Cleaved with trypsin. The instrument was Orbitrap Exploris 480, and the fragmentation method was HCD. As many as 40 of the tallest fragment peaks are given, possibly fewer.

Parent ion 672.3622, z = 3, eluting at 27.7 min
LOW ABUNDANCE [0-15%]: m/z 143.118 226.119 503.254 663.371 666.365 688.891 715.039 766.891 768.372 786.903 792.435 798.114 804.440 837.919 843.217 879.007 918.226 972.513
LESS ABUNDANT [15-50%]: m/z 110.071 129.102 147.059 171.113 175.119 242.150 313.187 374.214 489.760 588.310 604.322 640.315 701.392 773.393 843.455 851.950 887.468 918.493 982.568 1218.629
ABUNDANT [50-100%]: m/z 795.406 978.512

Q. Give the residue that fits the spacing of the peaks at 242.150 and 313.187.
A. The gap comes to 71.037. The residue that fits is alanine (A), residue mass 71.037.

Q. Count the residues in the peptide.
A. It has 20 residues.

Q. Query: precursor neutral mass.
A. 2014.065 Da, i.e. (m/z − 1.00728) × 3.

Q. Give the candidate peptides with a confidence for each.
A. AGIALGSNLGDKNSLMVQAR (99%)

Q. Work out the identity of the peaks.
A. 175.12 is y1, 374.21 is y3, 604.32 is y5, 804.44 is y7, 1218.63 is y11, 666.37 is y12²⁺, 766.89 is y14²⁺, 795.41 is y15²⁺, 851.95 is y16²⁺, 887.47 is y17²⁺, 972.51 is y19²⁺, 242.15 is b3, 313.19 is b4, 143.12 is internal GI-CO, 171.11 is internal GI

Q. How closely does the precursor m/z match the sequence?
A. Error in ppm: +0.9 (calculated m/z 672.3616).

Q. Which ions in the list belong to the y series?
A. y1, y3, y5, y7, y11, y12, y14, y15, y16, y17 and y19.